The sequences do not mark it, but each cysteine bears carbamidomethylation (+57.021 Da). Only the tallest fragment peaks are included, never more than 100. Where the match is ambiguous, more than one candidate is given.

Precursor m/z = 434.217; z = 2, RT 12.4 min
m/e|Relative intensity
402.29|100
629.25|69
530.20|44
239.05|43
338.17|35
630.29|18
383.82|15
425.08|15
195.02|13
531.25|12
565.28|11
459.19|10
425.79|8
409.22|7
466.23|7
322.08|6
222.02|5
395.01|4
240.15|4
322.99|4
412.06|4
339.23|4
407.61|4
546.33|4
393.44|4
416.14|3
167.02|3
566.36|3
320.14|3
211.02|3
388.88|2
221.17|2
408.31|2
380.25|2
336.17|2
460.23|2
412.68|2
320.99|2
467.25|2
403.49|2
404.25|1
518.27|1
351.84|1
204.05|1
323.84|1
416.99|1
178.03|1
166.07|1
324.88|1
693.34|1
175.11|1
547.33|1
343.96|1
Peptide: THVAHM[Oxidation]R 0.99
Modified residues: oxidation on M6
Explained intensity: 58%
Bonds covered: 5 of 6
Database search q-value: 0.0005
Taxon: Mycobacterium tuberculosis
Observed mass: 866.419 Da
Residues the ladder does not order: M6-R7
Marked peaks: 211.02 (a2), 221.17 (b2-H2O), 239.05 (b2), 320.14 (b3-H2O), 322.08 (y2), 338.17 (b3), 383.82 (y6 2+), 409.22 (b4), 425.08 (precursor-H2O 2+), 459.19 (y3), 460.23 (y3 iso1), 530.20 (y4), 531.25 (y4 iso1), 546.33 (b5), 547.33 (b5 iso1), 629.25 (y5), 630.29 (y5 iso1)

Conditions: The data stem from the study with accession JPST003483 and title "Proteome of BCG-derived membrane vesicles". The sample comes from Mycobacterium tuberculosis variant bovis BCG. The sample: strain: BCG; material: membrane vesicles; extract: SDS-PAGE in-gel tryptic digest. Digestion protease: trypsin. Acquisition instrument: LTQ Orbitrap Velos Pro. Low-resolution MS/MS; allow 0.5 m/z on fragment masses.